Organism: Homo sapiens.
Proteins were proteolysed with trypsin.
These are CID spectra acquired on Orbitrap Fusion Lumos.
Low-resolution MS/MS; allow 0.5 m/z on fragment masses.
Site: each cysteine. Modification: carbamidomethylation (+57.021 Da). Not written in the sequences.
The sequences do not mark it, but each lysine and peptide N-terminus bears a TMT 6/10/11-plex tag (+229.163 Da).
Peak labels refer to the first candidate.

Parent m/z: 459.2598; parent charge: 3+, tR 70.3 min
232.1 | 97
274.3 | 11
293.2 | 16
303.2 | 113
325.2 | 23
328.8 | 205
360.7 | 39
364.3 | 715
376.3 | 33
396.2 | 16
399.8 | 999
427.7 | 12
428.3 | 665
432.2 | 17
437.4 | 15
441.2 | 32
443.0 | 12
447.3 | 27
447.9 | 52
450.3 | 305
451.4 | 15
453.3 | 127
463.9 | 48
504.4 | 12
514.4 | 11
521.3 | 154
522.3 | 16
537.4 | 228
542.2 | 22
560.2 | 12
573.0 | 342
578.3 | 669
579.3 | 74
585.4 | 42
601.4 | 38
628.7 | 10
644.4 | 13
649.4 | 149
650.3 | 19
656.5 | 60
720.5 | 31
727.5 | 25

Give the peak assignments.
y2 +GR 232.1; y3 +A 303.2; y4 +F 450.3; y5 +A 521.3; y6 +G 578.3; y7 +A 649.4; y7++ 325.2; y8 +A 720.5; y8++ 360.7; b5 585.4; b6 +A 656.5; b6++ 328.8; b7 +A 727.5; b7++ 364.3; b8++ +A 399.8; b9++ +G 428.3; b10++ +A 463.9; b11++ +F 537.4; b12++ +A 573.0; b13++ +G 601.4; p-H2O+++ 453.3; y4 iso1 451.4; y5 iso1 522.3; y6 iso1 579.3; y7 iso1 650.3

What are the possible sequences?
AAAAAAAAGAFAGR
Certainty: 99%
Close rivals: n/a

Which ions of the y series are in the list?
y2, y3, y4, y5, y6, y7 and y8.